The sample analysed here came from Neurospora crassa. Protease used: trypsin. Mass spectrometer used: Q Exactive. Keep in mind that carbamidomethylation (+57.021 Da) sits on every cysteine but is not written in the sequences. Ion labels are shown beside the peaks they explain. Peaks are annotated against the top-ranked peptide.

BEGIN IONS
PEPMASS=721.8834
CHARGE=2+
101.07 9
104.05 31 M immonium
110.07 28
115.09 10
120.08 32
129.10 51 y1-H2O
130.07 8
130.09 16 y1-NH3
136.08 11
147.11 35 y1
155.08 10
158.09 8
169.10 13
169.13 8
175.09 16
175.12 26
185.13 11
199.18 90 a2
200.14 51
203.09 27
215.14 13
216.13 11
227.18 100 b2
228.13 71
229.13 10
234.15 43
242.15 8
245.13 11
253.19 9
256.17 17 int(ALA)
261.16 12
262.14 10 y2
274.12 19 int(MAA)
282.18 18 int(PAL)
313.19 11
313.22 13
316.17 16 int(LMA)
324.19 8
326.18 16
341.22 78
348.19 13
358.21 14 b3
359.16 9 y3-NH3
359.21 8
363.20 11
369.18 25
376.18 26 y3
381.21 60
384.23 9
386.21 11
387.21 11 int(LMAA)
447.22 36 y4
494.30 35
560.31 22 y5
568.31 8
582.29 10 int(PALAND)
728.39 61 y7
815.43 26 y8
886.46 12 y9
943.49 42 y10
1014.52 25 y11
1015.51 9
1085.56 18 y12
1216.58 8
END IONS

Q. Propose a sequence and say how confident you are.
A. {"LLMAAGASPALANDK": "99%"}

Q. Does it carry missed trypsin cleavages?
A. No, none.

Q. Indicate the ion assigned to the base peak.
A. You are looking at b2 at m/z 227.18, which corresponds to the first 2 residues (LL), charge 1+.

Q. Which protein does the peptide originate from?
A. Uncharacterized protein (NCU01121, Q1K766), residues 170 to 184.

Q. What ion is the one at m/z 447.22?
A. It is y4 at m/z 447.22: the last 4 residues (ANDK), charge 1+.